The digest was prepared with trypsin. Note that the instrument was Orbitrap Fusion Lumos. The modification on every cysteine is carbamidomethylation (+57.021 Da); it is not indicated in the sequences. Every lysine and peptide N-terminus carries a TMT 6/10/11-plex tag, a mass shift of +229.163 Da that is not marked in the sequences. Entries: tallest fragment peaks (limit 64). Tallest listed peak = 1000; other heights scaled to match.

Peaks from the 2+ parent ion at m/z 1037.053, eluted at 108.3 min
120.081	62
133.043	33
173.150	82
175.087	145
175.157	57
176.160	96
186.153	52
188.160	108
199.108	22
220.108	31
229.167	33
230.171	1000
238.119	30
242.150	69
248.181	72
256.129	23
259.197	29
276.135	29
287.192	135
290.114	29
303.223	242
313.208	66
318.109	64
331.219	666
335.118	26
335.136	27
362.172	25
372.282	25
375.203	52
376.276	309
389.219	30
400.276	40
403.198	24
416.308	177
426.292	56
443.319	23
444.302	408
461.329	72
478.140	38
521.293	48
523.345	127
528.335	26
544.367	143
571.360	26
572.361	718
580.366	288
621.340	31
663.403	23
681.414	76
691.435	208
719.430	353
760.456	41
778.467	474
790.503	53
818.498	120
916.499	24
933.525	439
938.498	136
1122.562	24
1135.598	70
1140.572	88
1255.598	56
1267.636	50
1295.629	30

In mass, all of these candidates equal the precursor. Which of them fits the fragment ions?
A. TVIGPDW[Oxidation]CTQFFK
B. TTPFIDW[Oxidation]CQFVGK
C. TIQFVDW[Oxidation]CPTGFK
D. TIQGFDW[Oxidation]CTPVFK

Option C, TIQFVDW[Oxidation]CPTGFK. The counts of b and y ions that match are 3 for A, 2 for B, 16 for C and 5 for D.

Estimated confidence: 0.90
Labelled peaks: 376.28 = y1; 523.35 = y2; 580.37 = y3; 681.41 = y4; 778.47 = y5; 938.50 = y6; 1140.57 = y7; 1255.60 = y8; 331.22 = b1; 444.30 = b2; 572.36 = b3; 719.43 = b4; 818.50 = b5; 933.53 = b6; 1135.60 = b7; 1295.63 = b8; 663.40 = y4-H2O; 760.46 = y5-H2O; 1122.56 = y7-H2O; 426.29 = b2-H2O; 916.50 = b6-NH3; 303.22 = a1; 416.31 = a2; 544.37 = a3; 691.44 = a4; 790.50 = a5; 1267.64 = a8; 199.11 = internal PT; 238.12 = internal PTG-H2O; 242.15 = internal IQ; 256.13 = internal PTG; 276.14 = internal QF; 290.11 = internal DW[Oxidation]-CO; 318.11 = internal DW[Oxidation]; 362.17 = internal FVD; 375.20 = internal QFV; 389.22 = internal IQF; 403.20 = internal PTGF; 478.14 = internal DW[Oxidation]C; 120.08 = imm. F; 133.04 = imm. C(cam); 230.17 = cleaved tag